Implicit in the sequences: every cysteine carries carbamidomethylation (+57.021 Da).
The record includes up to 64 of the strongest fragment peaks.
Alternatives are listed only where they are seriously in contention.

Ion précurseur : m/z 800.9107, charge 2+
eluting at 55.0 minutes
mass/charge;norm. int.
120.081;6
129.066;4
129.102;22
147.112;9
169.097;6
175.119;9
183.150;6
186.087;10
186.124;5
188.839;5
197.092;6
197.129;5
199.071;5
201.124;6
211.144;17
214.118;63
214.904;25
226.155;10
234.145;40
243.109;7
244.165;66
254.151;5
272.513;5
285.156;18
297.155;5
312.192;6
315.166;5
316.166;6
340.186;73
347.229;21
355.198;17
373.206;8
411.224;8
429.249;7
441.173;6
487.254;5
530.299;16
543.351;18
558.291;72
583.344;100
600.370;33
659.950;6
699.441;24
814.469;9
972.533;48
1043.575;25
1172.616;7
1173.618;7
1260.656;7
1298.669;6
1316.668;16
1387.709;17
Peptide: VNAGSEAGTDVGPVISK
Match probability: 99%
PTMs: none | Elemental formula: C67H113N19O26 | Explained intensity: 57% | Bonds covered: 12 of 16 | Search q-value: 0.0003 | Precursor neutral mass: 1599.807 Da | Order not shown by the fragments: V1-N2, G4-S5, G8-T9, P13-V14
Explained peaks:
* 147.11 = y1 +K
* 234.15 = y2 +S
* 347.23 = y3 +I
* 543.35 = y5 +PV
* 600.37 = y6 +G
* 699.44 = y7 +V
* 814.47 = y8 +D
* 972.53 = y10 +GT
* 1043.58 = y11 +A
* 1172.62 = y12 +E
* 1316.67 = y14 +GS
* 1387.71 = y15 +A
* 214.12 = b2 +VN
* 285.16 = b3 +A
* 129.10 = y1-H2O
* 583.34 = y6-NH3
* 1298.67 = y14-H2O
* 197.09 = b2-NH3
* 186.12 = a2
* 129.07 = internal AG
* 186.09 = internal NA
* 197.13 = internal PV
* 201.12 = internal IS
* 243.11 = internal NAG
* 254.15 = internal VGP
* 1173.62 = y12 M+1

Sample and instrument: Digestion of the proteins employed trypsin. The data come from Q Exactive HF.